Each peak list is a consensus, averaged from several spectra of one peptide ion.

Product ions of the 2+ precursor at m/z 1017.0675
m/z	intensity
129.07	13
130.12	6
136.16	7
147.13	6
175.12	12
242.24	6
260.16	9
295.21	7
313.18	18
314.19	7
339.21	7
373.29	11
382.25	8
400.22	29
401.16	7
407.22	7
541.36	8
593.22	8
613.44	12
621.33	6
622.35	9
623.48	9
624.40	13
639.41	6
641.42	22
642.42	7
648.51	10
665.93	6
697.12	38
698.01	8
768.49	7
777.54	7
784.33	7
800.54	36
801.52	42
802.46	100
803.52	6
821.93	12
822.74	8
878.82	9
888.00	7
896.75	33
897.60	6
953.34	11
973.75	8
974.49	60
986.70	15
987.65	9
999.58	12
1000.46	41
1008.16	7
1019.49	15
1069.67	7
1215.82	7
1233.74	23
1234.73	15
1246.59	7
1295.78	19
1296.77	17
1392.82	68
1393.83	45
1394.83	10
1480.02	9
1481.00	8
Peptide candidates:
1. KLPSQSPPPDSVPASTALIK | 99%
Modified residues: none
Chemical formula: C91H153N23O29
Fragment matches: 129.07 is y1-H2O, 147.13 is y1, 260.16 is y2, 339.21 is b3, 373.29 is y3, 613.44 is a6, 623.48 is b6-H2O, 624.40 is b6-NH3, 639.41 is y13-H2O++, 641.42 is b6, 642.42 is b6 iso1, 648.51 is y13++, 665.93 is b13++, 697.12 is y14++, 800.54 is y8, 896.75 is y18++, 953.34 is y19++, 986.70 is y10, 987.65 is y10 iso1, 1008.16 is p-H2O++, 1215.82 is b12-H2O, 1233.74 is b12, 1234.73 is b12 iso1, 1295.78 is y13, 1296.77 is y13 iso1, 1392.82 is y14, 1393.83 is y14 iso1, 1480.02 is y15, 1481.00 is y15 iso1

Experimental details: Sample species: Zea mays. Fragmentation mode: HCD. MS2 resolution: low (0.5 m/z tolerance).